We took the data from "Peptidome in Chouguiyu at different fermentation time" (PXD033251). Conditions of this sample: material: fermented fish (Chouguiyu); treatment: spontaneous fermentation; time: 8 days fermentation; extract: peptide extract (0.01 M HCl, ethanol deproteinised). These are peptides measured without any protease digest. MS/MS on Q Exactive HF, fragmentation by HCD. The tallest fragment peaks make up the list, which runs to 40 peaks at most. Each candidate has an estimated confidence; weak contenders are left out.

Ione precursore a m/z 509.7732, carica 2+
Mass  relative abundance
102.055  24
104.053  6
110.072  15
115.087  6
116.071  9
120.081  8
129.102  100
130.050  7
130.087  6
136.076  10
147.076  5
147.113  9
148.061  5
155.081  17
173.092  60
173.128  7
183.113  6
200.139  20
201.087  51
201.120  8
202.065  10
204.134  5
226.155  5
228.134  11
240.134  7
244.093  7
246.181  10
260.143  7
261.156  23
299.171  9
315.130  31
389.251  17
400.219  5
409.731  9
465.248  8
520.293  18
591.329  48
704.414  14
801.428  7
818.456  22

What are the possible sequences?
- AENLAMKGGK - 99%

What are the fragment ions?
y1-H2O = 129.102 | a2 = 173.092 | b2 = 201.087 | y6 = 591.329 | b3 = 315.130 | Imm-E = 102.055 | y3 = 261.156 | y8 = 818.456 | internal NL-CO = 200.139 | y5 = 520.293 | y4 = 389.251 | y7 = 704.414 | internal NL = 228.134 | internal NLA = 299.171 | y8++ = 409.731 | y1 = 147.113 | y9-H2O++ = 465.248 | internal EN = 244.093 | internal MK = 260.143 | y8-NH3 = 801.428 | y1-NH3 = 130.087 | Imm-M = 104.053 | y2 = 204.134